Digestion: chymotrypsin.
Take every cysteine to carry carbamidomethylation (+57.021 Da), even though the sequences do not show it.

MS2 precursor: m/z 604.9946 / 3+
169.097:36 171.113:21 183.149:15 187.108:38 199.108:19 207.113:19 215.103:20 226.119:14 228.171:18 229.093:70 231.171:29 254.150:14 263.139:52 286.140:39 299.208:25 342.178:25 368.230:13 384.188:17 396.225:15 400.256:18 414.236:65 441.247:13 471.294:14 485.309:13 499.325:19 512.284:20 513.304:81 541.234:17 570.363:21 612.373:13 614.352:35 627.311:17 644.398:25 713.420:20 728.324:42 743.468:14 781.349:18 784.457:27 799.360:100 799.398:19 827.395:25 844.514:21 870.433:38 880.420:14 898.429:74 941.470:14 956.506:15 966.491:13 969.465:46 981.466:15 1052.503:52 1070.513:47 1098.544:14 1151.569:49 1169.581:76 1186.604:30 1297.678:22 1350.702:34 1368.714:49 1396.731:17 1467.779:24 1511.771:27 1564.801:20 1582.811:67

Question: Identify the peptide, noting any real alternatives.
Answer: APTNKDGDVATVKAVDVL
How sure: high

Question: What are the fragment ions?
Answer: 169.097: b2, 171.113: int VA, 187.108: int DV-28, 199.108: int PT, 215.103: int DV, 228.171: int VK, 231.171: y2, 286.140: int DVA, 299.208: int VKA, 384.188: b4, 400.256: int ATVK, 414.236: int KAVD, 441.247: int PTNK, 512.284: b5, 627.311: b6, 644.398: y6, 743.468: y7, 781.349: b8-18, 799.360: b8, 844.514: y8, 870.433: a9, 880.420: b9-18, 898.429: b9, 941.470: a10, 969.465: b10, 1052.503: b11-18, 1070.513: b11, 1151.569: b12-18, 1169.581: b12, 1297.678: b13, 1350.702: b14-18, 1368.714: b14, 1467.779: b15, 1564.801: b16-18, 1582.811: b16